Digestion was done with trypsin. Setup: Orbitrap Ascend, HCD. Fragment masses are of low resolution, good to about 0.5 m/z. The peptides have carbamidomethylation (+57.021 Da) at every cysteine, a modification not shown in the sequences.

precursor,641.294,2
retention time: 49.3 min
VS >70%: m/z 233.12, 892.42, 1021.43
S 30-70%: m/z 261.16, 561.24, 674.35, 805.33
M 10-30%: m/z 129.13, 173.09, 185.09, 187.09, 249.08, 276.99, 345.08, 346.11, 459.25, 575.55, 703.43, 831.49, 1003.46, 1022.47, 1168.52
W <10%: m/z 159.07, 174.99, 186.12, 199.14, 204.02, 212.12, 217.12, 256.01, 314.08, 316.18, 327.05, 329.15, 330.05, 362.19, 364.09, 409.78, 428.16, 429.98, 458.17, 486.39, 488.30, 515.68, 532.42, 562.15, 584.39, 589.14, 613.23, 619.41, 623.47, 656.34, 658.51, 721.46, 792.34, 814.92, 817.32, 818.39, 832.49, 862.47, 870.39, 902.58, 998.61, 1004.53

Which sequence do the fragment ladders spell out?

For precursor m/z 641.294 and charge 2+: neutral mass 1280.573 Da.

y ions read from the C-terminal end; the starting point is water plus a proton (19.018):
y? 185.09: +166.07 = a gap, left open
y? 345.08: +159.99 = C(+57.02)
y? 561.24: +216.16 = maybe D + T, or E + S; order not shown
y? 674.35: +113.11 = L/I
y? 805.33: +130.98 = M
y? 892.42: +87.09 = S
y? 1021.43: +129.01 = E
y? 1168.52: +147.09 = F
Delta mass, final y ion to intact peptide (MH+): 113.06 = L/I

The b series is read from the N-terminus and starts from a proton (1.007):
b2 261.16: +260.15 = maybe E + M, or F + L/I, or L/I + M(+15.99), or P + Y; order not shown
b? 721.46: +460.30 = a gap, left open

Result: LFESML[216.16]C[166.07], incomplete where a mass is shown. Each L may be isoleucine.

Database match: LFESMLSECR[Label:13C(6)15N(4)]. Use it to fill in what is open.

SE accounts for the 216.16 gap (calc. 216.075).
R[Label:13C(6)15N(4)] accounts for the 166.07 gap (calc. 166.109).
The whole peptide comes to 1280.577 Da, against 1280.573 measured.

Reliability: 99%
Labelled peaks: 185.09: y1, 345.08: y2, 561.24: y4, 674.35: y5, 805.33: y6, 892.42: y7, 1021.43: y8, 1168.52: y9, 261.16: b2, 721.46: b6, 327.05: y2-H2O, 656.34: y5-H2O, 1003.46: y8-H2O, 459.25: b4-H2O, 703.43: b6-H2O, 233.12: a2, 362.19: a3, 562.15: y4 iso1, 1004.53: y8-H2O iso1, 1022.47: y8 iso1